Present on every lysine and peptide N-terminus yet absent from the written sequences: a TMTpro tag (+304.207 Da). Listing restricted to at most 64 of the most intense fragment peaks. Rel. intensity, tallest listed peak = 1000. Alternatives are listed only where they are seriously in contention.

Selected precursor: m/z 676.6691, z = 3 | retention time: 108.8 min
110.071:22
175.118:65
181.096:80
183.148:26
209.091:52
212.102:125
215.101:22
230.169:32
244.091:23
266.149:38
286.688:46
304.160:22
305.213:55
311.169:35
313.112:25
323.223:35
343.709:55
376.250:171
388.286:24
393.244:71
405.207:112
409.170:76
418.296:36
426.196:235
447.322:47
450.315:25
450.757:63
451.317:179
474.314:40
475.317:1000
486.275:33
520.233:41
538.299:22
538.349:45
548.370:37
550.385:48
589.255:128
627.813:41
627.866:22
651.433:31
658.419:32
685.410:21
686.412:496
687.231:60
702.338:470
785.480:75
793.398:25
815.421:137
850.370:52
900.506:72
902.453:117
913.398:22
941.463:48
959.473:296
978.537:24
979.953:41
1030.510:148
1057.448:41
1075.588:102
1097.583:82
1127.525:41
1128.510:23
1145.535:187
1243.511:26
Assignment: AVPNVDAGSIIS[+79.9663]DTER, firm
PTMs: phosphorylation on S12
Molecular formula: C76[13C]7H140N21[15N]2O33P
Precursor error: -2.1 ppm
Bond coverage: 12 of 15
Peak identities: y1 175.118 | internal PN 212.102 | internal VD 215.101 | internal DAG 244.091 | y2 304.160 | intact tag 305.213 | internal VPN 311.169 | b1 376.250 | y3 405.207 | internal PNVD 426.196 | a2 447.322 | b2 475.317 | y4 520.233 | y5-H3PO4 589.255 | a4 658.419 | b4 686.412 | y5 687.231 | y6-H3PO4 702.338 | b5 785.480 | y7-H3PO4 815.421 | b6 900.506 | y8-H3PO4 902.453 | y7 913.398 | y9-H3PO4 959.473 | y10-H3PO4 1030.510 | y9 1057.448 | b9-H2O 1097.583 | y11-H3PO4 1145.535 | y11 1243.511

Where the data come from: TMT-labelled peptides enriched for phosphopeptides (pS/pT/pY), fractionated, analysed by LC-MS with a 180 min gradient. Digestion: trypsin. Fragmented by HCD.